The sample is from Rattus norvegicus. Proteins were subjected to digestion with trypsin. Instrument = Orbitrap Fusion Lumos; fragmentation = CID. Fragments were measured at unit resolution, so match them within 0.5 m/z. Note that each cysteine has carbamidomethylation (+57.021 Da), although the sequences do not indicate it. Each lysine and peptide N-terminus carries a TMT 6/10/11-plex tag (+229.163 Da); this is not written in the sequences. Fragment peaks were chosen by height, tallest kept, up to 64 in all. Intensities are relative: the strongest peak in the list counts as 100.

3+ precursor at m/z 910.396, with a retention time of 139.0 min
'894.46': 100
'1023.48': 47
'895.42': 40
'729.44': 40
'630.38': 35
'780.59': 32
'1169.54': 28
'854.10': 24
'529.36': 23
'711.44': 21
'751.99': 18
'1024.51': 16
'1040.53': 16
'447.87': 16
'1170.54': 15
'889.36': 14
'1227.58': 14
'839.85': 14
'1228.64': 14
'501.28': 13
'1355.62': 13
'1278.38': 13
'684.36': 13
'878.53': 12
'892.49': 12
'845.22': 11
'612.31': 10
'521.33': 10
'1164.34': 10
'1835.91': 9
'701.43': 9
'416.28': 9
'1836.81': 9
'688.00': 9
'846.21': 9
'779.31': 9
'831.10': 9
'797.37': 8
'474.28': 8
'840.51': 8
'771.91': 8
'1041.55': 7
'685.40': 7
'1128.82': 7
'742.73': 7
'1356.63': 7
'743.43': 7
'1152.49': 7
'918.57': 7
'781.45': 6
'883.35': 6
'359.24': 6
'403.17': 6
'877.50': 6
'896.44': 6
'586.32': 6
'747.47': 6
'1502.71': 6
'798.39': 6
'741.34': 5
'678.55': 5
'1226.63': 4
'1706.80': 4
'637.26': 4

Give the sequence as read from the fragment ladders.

Precursor m/z 910.396 at 3+ works out to 2728.166 Da neutral mass.

y fragments, read from the C-terminus, starting with one water and one proton (19.018):
y(n) 403.17: +384.15 = a gap, not read here
y(n) 474.28: +71.11 = A
y(n) 637.26: +162.98 = Y
y(n) 797.37: +160.11 = C(+57.02)
y(n) 894.46: +97.09 = P
y(n) 1023.48: +129.02 = E
y(n) 1170.54: +147.06 = F
y(n) 1227.58: +57.04 = G
The gap from the last y ion to the whole peptide (MH+) is 1501.59, which corresponds to a gap, not read here

b series, N-terminal end first, starting from the mass of a proton (1.007):
b2 521.33: +520.32 = a gap that could be C(+57.02) + M, or Q + Y, after taking off the terminal +229.16
b3 684.36: +163.03 = Y
b4 741.34: +56.98 = G
b(n) 1040.53: +299.19 = a gap that could be L/I + W
b(n) 1169.54: +129.01 = E
b(n) 1226.63: +57.09 = G
b(n) 1355.62: +128.99 = E
b(n) 1502.71: +147.09 = possibly F, or M(+15.99)
b(n) 1706.80: +204.09 = a gap that could be F + G, or G + M(+15.99)
b(n) 1835.91: +129.11 = E

Result: [gap 520.32]YG[gap 299.19]EGE[gap 147.09]GFEPCYA[gap 384.15], incomplete where a mass is shown.

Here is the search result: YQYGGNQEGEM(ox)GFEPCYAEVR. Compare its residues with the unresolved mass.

The gap of 520.32 is (tmt)-YQ, calculated 520.285.
The gap of 299.19 is GNQ, calculated 299.123.
The gap of 147.09 is M(ox), calculated 147.035.
The gap of 384.15 is EVR, calculated 384.212.
The whole peptide comes to 2728.174 Da, against 2728.166 measured.

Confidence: secure
Assigned peaks:
y3 403.17
y7++ 447.87
y4 474.28
b2 521.33
y5 637.26
b10++ 678.55
b3 684.36
b3 isotope 685.40
y11++ 688.00
b4 741.34
b11++ 751.99
y6-H2O 779.31
b12++ 780.59
y6 797.37
y14++ or b13-H2O++ 845.22
b13++ 854.10
y7-NH3 877.50
y7 894.46
y7 isotope 895.42
b14++ 918.57
y8 1023.48
y8 isotope 1024.51
b7 1040.53
b7 isotope 1041.55
b18++ 1164.34
b8 1169.54
y9 1170.54
b9 1226.63
y10 1227.58
b20++ 1278.38
b10 1355.62
b11 1502.71
b13 1706.80
b14 1835.91
b14 isotope 1836.81